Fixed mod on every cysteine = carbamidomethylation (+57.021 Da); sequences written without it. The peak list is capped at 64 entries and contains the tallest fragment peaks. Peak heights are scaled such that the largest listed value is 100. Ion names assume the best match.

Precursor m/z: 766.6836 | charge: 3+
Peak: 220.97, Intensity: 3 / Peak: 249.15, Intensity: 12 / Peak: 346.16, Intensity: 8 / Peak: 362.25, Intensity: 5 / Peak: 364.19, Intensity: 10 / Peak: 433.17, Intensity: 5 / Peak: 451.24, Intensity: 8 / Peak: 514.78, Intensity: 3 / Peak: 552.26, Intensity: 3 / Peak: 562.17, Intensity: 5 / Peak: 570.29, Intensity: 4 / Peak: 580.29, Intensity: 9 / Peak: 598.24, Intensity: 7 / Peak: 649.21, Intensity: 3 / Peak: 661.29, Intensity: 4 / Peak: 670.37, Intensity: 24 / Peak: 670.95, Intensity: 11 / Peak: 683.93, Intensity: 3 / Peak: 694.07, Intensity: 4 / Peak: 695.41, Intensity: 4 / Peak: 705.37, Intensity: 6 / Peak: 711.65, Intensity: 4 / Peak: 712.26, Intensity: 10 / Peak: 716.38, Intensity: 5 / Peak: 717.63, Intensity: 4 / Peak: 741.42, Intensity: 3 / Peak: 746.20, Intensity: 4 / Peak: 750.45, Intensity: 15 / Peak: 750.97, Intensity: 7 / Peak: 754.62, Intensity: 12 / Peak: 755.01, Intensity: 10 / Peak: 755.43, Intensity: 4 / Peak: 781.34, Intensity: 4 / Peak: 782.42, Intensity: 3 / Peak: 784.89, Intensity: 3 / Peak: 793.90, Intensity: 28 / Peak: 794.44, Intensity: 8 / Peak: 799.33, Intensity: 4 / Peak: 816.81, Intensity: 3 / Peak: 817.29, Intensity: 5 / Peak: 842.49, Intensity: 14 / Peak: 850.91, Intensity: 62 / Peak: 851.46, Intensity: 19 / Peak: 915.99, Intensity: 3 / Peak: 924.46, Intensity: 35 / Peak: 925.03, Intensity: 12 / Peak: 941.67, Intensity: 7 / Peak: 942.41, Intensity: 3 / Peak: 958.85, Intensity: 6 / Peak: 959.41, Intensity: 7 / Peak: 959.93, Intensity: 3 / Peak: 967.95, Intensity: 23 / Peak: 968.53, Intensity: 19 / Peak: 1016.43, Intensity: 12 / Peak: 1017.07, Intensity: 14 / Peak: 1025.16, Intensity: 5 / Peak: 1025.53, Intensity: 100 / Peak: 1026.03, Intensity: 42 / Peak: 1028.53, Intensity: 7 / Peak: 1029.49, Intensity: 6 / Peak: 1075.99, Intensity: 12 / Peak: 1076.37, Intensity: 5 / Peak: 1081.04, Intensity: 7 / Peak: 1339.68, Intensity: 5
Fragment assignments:
362.25	y4+
705.37	y7+
842.49	y8+
1028.53	y9+
514.78	y9++
1339.68	y12+
670.37	y12++
750.45	y13++
793.90	y14++
850.91	y15++
924.46	y16++
967.95	y17++
1025.53	y18++
1075.99	y19++
249.15	b2+
364.19	b3+
451.24	b4+
598.24	b5+
712.26	b6+
799.33	b7+
959.41	b8+
741.42	y13-H2O++
784.89	y14-H2O++
1016.43	y18-H2O++
346.16	b3-H2O+
433.17	b4-H2O+
580.29	b5-H2O+
781.34	b7-H2O+
942.41	b8-NH3+
1029.49	y9+ isotope
Potential peptides:
  FTDSFNSCPTLWHTIEASGK (prob. 99%)
Mods: only the fixed ones
Elemental formula: C102H148N26O33S
Error: -5.8 ppm
Cleavages seen: 12 of 19
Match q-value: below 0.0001
Protein: AMP-dependent synthetase/ligase domain-containing protein (AB1Y20_002949, A0AB34JAL9)
Protein's organism: Prymnesium parvum
Measured neutral mass: 2297.029 Da

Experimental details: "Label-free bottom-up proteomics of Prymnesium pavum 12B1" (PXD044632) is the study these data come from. The biological source of the sample is Prymnesium parvum. The sample: strain: 12B1; material: lyophilized cell pellet; extract: tryptic peptides (urea/SDS lysate). The proteins were cleaved with trypsin. Peptides were fragmented with CID and the spectra were recorded on Orbitrap Fusion. Fragment m/z values are accurate only to about 0.5.